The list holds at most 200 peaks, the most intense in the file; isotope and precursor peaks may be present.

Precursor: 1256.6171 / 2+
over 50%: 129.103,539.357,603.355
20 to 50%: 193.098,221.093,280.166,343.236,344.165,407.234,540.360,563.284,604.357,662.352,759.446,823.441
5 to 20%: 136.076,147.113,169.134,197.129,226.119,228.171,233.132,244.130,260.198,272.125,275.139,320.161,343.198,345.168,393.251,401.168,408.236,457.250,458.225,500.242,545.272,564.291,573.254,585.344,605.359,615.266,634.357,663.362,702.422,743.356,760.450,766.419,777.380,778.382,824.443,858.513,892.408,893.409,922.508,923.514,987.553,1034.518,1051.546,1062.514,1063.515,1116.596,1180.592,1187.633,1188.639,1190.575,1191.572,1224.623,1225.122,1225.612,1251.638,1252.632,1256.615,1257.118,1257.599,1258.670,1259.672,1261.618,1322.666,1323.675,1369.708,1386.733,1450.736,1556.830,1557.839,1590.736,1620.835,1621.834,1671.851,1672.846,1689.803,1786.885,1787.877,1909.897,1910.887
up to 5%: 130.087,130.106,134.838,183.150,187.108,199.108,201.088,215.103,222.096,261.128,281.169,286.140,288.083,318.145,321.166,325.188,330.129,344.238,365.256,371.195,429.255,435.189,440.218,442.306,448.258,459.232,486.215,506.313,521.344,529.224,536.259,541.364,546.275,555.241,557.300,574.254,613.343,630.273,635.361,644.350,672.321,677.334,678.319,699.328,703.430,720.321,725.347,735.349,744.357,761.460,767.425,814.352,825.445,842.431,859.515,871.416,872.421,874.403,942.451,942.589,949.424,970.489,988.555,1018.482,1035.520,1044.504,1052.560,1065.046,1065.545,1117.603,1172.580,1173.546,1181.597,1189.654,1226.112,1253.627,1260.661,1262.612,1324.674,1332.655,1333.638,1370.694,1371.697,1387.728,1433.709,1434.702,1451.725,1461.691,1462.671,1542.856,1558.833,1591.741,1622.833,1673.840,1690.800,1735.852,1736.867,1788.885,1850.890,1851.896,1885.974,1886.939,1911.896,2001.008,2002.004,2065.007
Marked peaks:
- y1-H2O+, 129.103
- y1-NH3+, 130.087
- y1-H2O+ isotope, 130.106
- immonium Y, 136.076
- y1+, 147.113
- int PV-CO, 169.134
- int DV-CO, 187.108
- a2+, 193.098
- int PV, 197.129
- int AE, 201.088
- int DV, 215.103
- b2+, 221.093
- b2+ isotope, 222.096
- int VK, 228.171
- int M(ox)I-CO, 233.132
- int KD, 244.130
- y2+, 260.198
- int M(ox)I, 261.128
- int AAE, 272.125
- int DGL, 286.140
- int DDG, 288.083
- int GYP, 318.145
- b3+, 320.161
- b3+ isotope, 321.166
- int DVD, 330.129
- int VKD, 343.198
- y3-CH4SO+, 343.236
- int PVM(ox), 344.165
- y3-CH4SO+ isotope, 344.238
- int PVM(ox) isotope, 345.168
- int DDGL, 401.168
- y3+, 407.234
- y3+ isotope, 408.236
- y4-CH4SO+, 442.306
- b4+, 448.258
- int PVM(ox)I, 457.250
- int KDVD, 458.225
- int KDVD isotope, 459.232
- y5-CH4SO+, 539.357
- y5-CH4SO+ isotope, 540.360
- y5-CH4SO+ 2nd isotope, 541.364
- b5-H2O+, 545.272
- b5-H2O+ isotope, 546.275
- b5+, 563.284
- b5+ isotope, 564.291
- y5+, 603.355
- y5+ isotope, 604.357
- y5+ 2nd isotope, 605.359
- a6+, 634.357
- a6+ isotope, 635.361
- b6+, 662.352
- b6+ isotope, 663.362
- y6-CH4SO+, 702.422
- y6-CH4SO+ isotope, 703.430
- y7-CH4SO+, 759.446
- y7-CH4SO+ isotope, 760.450
- y7-CH4SO+ 2nd isotope, 761.460
- y6+, 766.419
- y6+ isotope, 767.425
- b7+, 777.380
- b7+ isotope, 778.382
- y7+, 823.441
- y7+ isotope, 824.443
- y7+ 2nd isotope, 825.445
- y8-CH4SO+, 858.513
- y8-CH4SO+ isotope, 859.515
- b8-H2O+, 874.403
- b8+, 892.408
- b8+ isotope, 893.409
- y8+, 922.508
- y8+ isotope, 923.514
- b9+, 949.424
- y9-CH4SO+, 987.553
- y9-CH4SO+ isotope, 988.555
- y9-NH3+, 1034.518
- y9-NH3+ isotope, 1035.520
- b10-H2O+, 1044.504
- y9+, 1051.546
- b10+, 1062.514
- b10+ isotope, 1063.515
- y10-CH4SO+, 1116.596
- y10-CH4SO+ isotope, 1117.603
- b11-NH3+, 1173.546
- y10+, 1180.592
- y10+ isotope, 1181.597
- y11-CH4SO+, 1187.633
- y11-CH4SO+ isotope, 1188.639
- b11+, 1190.575
- b11+ isotope, 1191.572
- precursor-CH4SO++, 1224.623
- precursor-CH4SO++ isotope, 1225.122
- y11+, 1251.638
- y11+ isotope, 1252.632
- y11+ 2nd isotope, 1253.627
- precursor++, 1256.615
- precursor++ isotope, 1257.118
- y12-CH4SO+, 1258.670
- y12-CH4SO+ isotope, 1259.672
- b12+, 1261.618
- b12+ isotope, 1262.612
- y12+, 1322.666
- y12+ isotope, 1323.675
- y12+ 2nd isotope, 1324.674
- b13+, 1332.655
- y13-CH4SO+, 1386.733
- y13-CH4SO+ isotope, 1387.728
- y13-NH3+, 1433.709
- y13-NH3+ isotope, 1434.702
- y13+, 1450.736
- b14+, 1461.691
- y15-CH4SO+, 1556.830
- y15-CH4SO+ isotope, 1557.839
- y15-CH4SO+ 2nd isotope, 1558.833
- b15+, 1590.736
- b15+ isotope, 1591.741
- y15+, 1620.835
- y15+ isotope, 1621.834
- y15+ 2nd isotope, 1622.833
- b16+, 1689.803
- b16+ isotope, 1690.800
- y16+, 1735.852
- y16+ isotope, 1736.867
- y17-CH4SO+, 1786.885
- y17-CH4SO+ isotope, 1787.877
- y17-CH4SO+ 2nd isotope, 1788.885
- y17+, 1850.890
- y17+ isotope, 1851.896
- b18+, 1909.897
- b18+ isotope, 1910.887
- b18+ 2nd isotope, 1911.896
Assignment: GYVKDVDDGLQAAEEVGYPVM(ox)IK - 99%
PTMs: oxidation on M21; Molecular formula: C111H174N26O38S; Error: -0.3 ppm; Explained intensity: 82%; Cleavages seen: 20 of 22; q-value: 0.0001; Protein's organism: Homo sapiens

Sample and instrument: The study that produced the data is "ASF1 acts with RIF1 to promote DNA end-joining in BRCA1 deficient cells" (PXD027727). Sample: Homo sapiens. The sample: strain: HEK293T; material: cells; genotype: SFB tag knock-in at endogenous RIF1 N-terminus; treatment: bait: SFB-RIF1; extract: soluble fraction, tandem affinity purification. For digestion, trypsin was used. Spectra were recorded on Q Exactive HF using HCD fragmentation.